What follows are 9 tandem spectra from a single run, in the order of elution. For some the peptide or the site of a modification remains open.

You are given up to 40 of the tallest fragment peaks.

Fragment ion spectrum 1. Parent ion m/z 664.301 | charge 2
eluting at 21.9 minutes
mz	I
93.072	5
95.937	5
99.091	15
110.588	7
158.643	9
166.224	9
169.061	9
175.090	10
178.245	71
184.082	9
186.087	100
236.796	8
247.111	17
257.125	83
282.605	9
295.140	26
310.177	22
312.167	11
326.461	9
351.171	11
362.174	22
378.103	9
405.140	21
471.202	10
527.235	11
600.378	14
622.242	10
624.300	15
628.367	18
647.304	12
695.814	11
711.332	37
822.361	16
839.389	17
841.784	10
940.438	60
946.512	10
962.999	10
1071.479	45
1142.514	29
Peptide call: ANAMTQSAN[Deamidated]QYK - weak or ANAMTQSANQ[Deamidated]YK - very weak
The site of the modification is ambiguous.
Organism: Prevotella intermedia
Peak labels for the leading candidate: b2 186.087, b3 257.125, y8 940.438, y9 1071.479, y6 711.332, y10 1142.514, y2 310.177, y7 839.389, y7-NH3 822.361, y5 624.300, y9-H2O(2+) 527.235, b5-H2O 471.202, b2-NH3 169.061

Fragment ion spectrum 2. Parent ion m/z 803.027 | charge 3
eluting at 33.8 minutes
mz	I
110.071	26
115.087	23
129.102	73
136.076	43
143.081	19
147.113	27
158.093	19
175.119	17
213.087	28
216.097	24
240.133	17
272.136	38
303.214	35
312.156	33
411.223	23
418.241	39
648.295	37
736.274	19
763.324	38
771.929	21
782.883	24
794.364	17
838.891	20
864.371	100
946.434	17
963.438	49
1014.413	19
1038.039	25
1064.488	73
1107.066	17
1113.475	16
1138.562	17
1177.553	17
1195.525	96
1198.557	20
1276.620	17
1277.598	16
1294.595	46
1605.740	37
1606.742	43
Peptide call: AAN[Deamidated]SGNTNAPDVVMTVTDDDDRK - weak or AANSGN[Deamidated]TNAPDVVMTVTDDDDRK - very weak
The site of the modification is ambiguous.
Peak labels for the leading candidate: y7 864.371, y10 1195.525, y9 1064.488, y1-H2O 129.102, y8 963.438, y11 1294.595, y14 iso1 1606.742, y3 418.241, y6 763.324, internal DR 272.136, y5 648.295, y14 1605.740, y2 303.214, internal PDV 312.156, internal PD 213.087, y1 147.113, internal NT 216.097, internal PDVV 411.223, a2 115.087, y15(2+) 838.891, b2 143.081, b11 1014.413, y14-H2O(2+) 794.364, y17(2+) 946.434, b12 1113.475

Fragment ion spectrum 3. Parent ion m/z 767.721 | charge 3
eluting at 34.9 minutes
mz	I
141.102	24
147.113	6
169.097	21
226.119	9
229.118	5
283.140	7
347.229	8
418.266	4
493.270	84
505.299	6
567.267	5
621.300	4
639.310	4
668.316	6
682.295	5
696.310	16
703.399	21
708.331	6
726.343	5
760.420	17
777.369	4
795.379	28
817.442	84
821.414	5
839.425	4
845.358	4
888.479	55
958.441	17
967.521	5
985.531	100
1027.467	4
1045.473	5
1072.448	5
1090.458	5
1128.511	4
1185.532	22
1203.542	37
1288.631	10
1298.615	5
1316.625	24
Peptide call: IDAGW[Oxidation]HVYSTGLPAGGPTSASIK - moderate or IDAGWH[Oxidation]VYSTGLPAGGPTSASIK - very weak
The site of the modification is ambiguous.
Peak labels for the leading candidate: y11 985.531, y11(2+) 493.270, y9 817.442, y10 888.479, b11 1203.542, b7 795.379, b12 1316.625, internal PA-CO 141.102, b11-H2O 1185.532, y7 703.399, internal PA 169.097, y8 760.420, b8 958.441, b6 696.310, a12 1288.631, internal PAG 226.119, y3 347.229, internal PAGG 283.140, y1 147.113, y5 505.299, a6 668.316, b12-H2O 1298.615, y11-H2O 967.521, b2 229.118, b9 1045.473, b10-H2O 1128.511, b9-H2O 1027.467, y4 418.266, b7-H2O 777.369

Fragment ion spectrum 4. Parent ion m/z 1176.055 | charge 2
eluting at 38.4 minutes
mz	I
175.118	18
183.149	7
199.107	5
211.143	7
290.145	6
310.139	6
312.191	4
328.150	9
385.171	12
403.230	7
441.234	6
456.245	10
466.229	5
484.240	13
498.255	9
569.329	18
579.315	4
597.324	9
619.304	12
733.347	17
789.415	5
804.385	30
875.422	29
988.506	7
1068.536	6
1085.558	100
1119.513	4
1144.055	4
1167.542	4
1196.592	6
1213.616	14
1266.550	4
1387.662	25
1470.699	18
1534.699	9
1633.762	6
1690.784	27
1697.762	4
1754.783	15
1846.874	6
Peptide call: LPTEGVGYM[Oxidation]C[Propionamide]QPLAANSEIDR - strong
Modified residues: oxidation on M9 and propionamide on C10; Calculated monoisotopic mass: 2350.0933 Da
Peak labels: y10 1085.558, y7 804.385, y8 875.422, y15-CH4SO 1690.784, y12 1387.662, y13-CH4SO 1470.699, y1 175.118, a6 569.329, y6 733.347, y15 1754.783, y11 1213.616, internal PTEGV 484.240, internal PTEG 385.171, y5 619.304, b5 498.255, y13 1534.699, internal PTE 328.150, b6 597.324, y3 403.230, b2 211.143, a2 183.149, y9 988.506, internal PTE-H2O 310.139, y14-CH4SO 1633.762, y11-NH3 1196.592, y2 290.145, y17-CH4SO 1846.874, b4 441.234, y10-NH3 1068.536, internal PT 199.107, b3 312.191, b11 1266.550, parent-CH4SO(2+) 1144.055, y20(2+) 1119.513, y14 1697.762, b6-H2O 579.315, parent-NH3(2+) 1167.542

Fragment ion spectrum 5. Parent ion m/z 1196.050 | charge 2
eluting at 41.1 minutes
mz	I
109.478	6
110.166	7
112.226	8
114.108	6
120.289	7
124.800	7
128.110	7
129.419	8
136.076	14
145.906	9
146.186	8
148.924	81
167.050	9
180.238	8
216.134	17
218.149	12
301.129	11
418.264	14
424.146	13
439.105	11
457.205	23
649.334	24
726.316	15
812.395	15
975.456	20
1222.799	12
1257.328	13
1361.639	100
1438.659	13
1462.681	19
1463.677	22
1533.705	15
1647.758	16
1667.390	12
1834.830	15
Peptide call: GVDNATWNATPSTTYYAC[Carbamidomethyl]SLAK - strong
Modified residues: carbamidomethylation on C18; Calculated monoisotopic mass: 2390.0849 Da; Specificity: one end was not made by the enzyme
Peak labels: y12 1361.639, y6 649.334, b5 457.205, y13 iso1 1463.677, y8 975.456, y13 1462.681, y15 1647.758, b7-H2O 726.316, y7 812.395, y14 1533.705, y4 418.264, Y immonium 136.076, y2 218.149, internal WN 301.129

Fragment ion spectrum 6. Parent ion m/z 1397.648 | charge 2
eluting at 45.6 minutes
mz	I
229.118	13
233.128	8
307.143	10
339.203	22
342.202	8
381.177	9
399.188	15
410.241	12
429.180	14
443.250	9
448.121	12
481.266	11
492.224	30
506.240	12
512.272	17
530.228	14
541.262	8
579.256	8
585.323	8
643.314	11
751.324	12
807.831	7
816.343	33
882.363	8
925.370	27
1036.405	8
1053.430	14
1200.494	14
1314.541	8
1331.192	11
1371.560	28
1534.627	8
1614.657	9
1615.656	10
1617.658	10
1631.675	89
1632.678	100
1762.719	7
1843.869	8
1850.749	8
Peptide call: TVAVKLDLTSM[Oxidation]PYGNFQC[Carbamidomethyl]C[Carbamidomethyl]VGQC[Carbamidomethyl]K selected as M+2 - weak
Peak labels: y4 492.224, y6 751.324, y2 307.143, y13 1617.658

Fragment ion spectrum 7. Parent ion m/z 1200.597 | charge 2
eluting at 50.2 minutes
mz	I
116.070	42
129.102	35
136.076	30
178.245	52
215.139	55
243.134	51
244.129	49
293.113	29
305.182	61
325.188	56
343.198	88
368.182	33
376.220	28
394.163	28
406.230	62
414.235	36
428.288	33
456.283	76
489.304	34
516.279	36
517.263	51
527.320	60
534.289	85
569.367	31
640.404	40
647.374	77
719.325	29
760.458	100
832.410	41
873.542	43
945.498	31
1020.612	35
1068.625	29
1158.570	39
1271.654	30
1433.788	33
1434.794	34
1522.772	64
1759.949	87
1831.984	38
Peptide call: EIE[Methyl]SYEISDDGQFILIQTGTK - very weak
Peak labels: y7 760.458, internal IQT 343.198, y5 534.289, y6 647.374, internal LIQT 456.283, y14 1522.772, y4 406.230, y3 305.182, internal IQT-H2O 325.188, a2 215.139, y5-NH3 517.263, b2 243.134, y8 873.542, y5-H2O 516.279, y9 1020.612, y1-H2O 129.102, b3-H2O 368.182, Y immonium 136.076, internal YE 293.113, internal E[Methyl]SY 394.163

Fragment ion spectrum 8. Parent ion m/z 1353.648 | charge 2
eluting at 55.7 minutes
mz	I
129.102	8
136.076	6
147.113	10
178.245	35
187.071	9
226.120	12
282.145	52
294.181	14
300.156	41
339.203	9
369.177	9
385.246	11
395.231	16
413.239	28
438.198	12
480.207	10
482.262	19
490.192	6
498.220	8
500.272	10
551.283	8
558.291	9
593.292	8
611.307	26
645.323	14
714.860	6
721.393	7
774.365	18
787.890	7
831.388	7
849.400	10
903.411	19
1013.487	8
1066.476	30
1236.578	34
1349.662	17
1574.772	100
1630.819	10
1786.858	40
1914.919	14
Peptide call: [Acetyl]-GSLLSEYGAPDPQLGLYEESYTFK - strong
Modified residues: acetylation on the N-terminus; Calculated monoisotopic mass: 2705.2748 Da
Peak labels: y13 1574.772, b3-H2O 282.145, b3 300.156, y15 1786.858, y10 1236.578, y8 1066.476, b4 413.239, b6-H2O 611.307, b5-H2O 482.262, y7 903.411, y6 774.365, y11 1349.662, y3 395.231, y2 294.181, y5 645.323, y17 1914.919, internal PDPQ 438.198, internal PQ 226.120, a4 385.246, b5 500.272, b8 849.400, y1 147.113, b2 187.071, y4 558.291, internal PQL 339.203, y1-H2O 129.102, internal PDPQL 551.283, y13(2+) 787.890, b8-H2O 831.388, Y immonium 136.076

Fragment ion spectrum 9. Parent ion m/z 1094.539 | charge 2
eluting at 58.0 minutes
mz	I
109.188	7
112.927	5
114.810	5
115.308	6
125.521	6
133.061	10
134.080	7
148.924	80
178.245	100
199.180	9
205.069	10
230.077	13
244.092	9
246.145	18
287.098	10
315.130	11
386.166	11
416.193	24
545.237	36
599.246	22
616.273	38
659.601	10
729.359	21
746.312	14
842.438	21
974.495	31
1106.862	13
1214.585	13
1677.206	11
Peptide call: NDGVTMQIGQAVPGFNEALLN - strong
Modified residues: none; Calculated monoisotopic mass: 2187.0630 Da; Specificity: one end was not made by the enzyme
Peak labels: internal PGFNEA 616.273, internal PGFNE 545.237, y9 974.495, internal PGFN 416.193, y2 246.145, b7 746.312, b12 1214.585, b2 230.077, internal NEA 315.130, b4 386.166, b3 287.098, y1 133.061

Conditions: Organism: Prevotella intermedia ATCC 25611 = DSM 20706. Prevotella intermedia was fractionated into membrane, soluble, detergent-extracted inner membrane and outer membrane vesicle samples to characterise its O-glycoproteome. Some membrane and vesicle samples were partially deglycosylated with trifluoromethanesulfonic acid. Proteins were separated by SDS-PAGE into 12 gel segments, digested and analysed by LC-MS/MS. Sample conditions: strain: ATCC 25611. Cleavage enzyme: trypsin. Instrument | Orbitrap Fusion Lumos.